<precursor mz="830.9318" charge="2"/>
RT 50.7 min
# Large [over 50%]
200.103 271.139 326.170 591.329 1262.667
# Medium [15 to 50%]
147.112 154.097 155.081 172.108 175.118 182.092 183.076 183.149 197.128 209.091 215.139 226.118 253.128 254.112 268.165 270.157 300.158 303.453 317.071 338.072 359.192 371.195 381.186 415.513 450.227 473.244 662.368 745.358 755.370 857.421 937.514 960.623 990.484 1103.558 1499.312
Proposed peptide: QAAQPLDFQATLETK (confidence 0.99)
Mods: none | Molecular formula: C73H117N19O25 | Precursor mass error: +1.4 ppm | Matched intensity: 59% | Bonds covered: 7 of 14 | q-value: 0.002 | Source protein: Eukaryotic translation initiation factor 3 subunit L (MMYC01_207783, A0A175VRR6) | Measured neutral mass: 1659.849 Da | Specificity: one end was not made by the enzyme | Order not fixed by the main ion series: Q1-A2, P5-D7, F8-Q9, T11-T14
Peak annotations:
271.139,b3
200.103,b2
326.170,internal PLD
1262.667,y11
591.329,y5
182.092,b2-H2O
381.186,b4-H2O
254.112,b3-NH3
662.368,y6
226.118,internal QP
172.108,a2
183.076,b2-NH3
937.514,y8
359.192,y3-H2O
147.112,y1
253.128,b3-H2O
197.128,internal TL-H2O
215.139,internal TL

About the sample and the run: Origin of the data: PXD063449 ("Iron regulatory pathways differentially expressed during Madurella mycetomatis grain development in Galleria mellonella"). Sample origin: Madurella mycetomatis. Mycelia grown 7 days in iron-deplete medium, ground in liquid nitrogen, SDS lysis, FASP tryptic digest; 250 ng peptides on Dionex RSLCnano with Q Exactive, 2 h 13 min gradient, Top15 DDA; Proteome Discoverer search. Experimental condition: strain: MM55; material: mycelia; treatment: iron limitation; time: 7 days; medium: iron-deplete yeast nitrogen base with glucose and glutamine, pH 6.5; extract: SDS lysate, FASP tryptic digest. Digest: trypsin. Fragmentation by HCD; spectra measured on Q Exactive.